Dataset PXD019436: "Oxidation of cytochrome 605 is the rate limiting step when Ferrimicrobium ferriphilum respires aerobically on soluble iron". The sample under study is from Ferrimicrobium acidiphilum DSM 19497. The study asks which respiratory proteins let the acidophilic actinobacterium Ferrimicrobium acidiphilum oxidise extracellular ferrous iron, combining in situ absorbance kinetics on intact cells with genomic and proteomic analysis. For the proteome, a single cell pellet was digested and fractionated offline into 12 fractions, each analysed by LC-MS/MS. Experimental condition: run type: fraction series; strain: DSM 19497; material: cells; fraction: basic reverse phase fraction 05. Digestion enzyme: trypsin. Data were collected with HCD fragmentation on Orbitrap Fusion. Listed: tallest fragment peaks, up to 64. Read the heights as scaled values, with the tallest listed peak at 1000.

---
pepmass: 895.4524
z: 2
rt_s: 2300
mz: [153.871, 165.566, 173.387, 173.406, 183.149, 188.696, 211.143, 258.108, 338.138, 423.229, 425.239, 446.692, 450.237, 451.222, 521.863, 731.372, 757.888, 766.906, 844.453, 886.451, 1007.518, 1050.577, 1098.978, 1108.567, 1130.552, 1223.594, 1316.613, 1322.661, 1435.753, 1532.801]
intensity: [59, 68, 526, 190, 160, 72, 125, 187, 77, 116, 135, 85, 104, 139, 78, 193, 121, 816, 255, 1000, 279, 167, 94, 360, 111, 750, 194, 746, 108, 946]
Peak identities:
183.149,int PI-CO
211.143,int PI
258.108,b2+
338.138,b3-NH3+
425.239,int PIVD
450.237,b4-H2O+
451.222,b4-NH3+
731.372,y6+
766.906,y13++
844.453,y7+
886.451,parent-H2O++
1007.518,y8+
1108.567,y9+
1223.594,y10+
1322.661,y11+
1435.753,y12+
1532.801,y13+
Interpretation: QEPIVDTYLEQVEAR
ID confidence: very strong
Mods: none
Chemical formula: C78H124N20O28
Matched intensity: 77%
Cleavages seen: 8 of 14
Organism: Ferrimicrobium acidiphilum
Observed mass: 1788.890 Da